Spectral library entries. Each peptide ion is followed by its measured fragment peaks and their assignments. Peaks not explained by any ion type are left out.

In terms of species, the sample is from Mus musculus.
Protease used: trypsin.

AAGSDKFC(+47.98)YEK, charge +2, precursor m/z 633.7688
115.0868: 63 "a2"
120.0809: 33 "immonium F"
129.1022: 89 "y1-H2O"
130.0864: 55 "y1-NH3"
136.0752: 10 "immonium Y"
143.0816: 39 "b2"
147.1126: 100 "y1"
200.1025: 13 "b3"
258.1439: 33 "y2-H2O"
269.1241: 11 "b4-H2O"
276.1548: 45 "y2"
287.1347: 22 "b4"
439.2193: 30 "y3"
590.2135: 21 "y4"
677.3225: 14 "b7"
737.2877: 15 "y5"
865.3670: 12 "y6"
980.4020: 18 "y7"
1067.4283: 10 "y8"
1124.4556: 22 "y9"
P(correct): 90%

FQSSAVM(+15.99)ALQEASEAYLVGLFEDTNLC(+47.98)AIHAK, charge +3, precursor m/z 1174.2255
110.0713: 7 "immonium H"
120.0809: 34 "immonium F"
136.0756: 41 "immonium Y"
147.1125: 6 "y1"
199.0715: 8 "int(SE-H2O)"
209.1032: 18 "int(HA)"
217.0816: 8 "int(SE)"
218.1499: 17 "y2"
251.1503: 7 "int(IH)"
258.1080: 6 "int(QE)"
259.1076: 6 "b2-NH3"
270.1086: 6 "int(EAS-H2O)"
270.1805: 8 "int(LVG)"
276.1344: 24 "b2"
288.1186: 15 "int(EAS)"
322.1871: 10 "int(AIH)"
329.1445: 7 "int(QEA)"
337.1973: 7 "y3-H2O"
355.2084: 100 "y3"
363.1684: 10 "b3"
468.2926: 74 "y4"
521.2389: 7 "b5"
539.3297: 47 "y5"
620.3008: 13 "b6"
690.3231: 58 "y6"
767.3366: 11 "b7"
803.4081: 15 "y7"
838.3786: 12 "b8"
917.4462: 14 "y8"
933.4419: 8 "b9-H2O"
951.4619: 18 "b9"
1018.4972: 18 "y9"
1079.5200: 10 "b10"
1116.5077: 6 "y10-NH3"
1133.5247: 17 "y10"
1208.5518: 7 "b11"
1244.5564: 7 "y11-H2O"
1262.5688: 12 "y11"
1279.6046: 9 "b12"
1409.6329: 20 "y12"
1566.7140: 6 "b15"
1579.7517: 20 "y14"
P(correct): 90%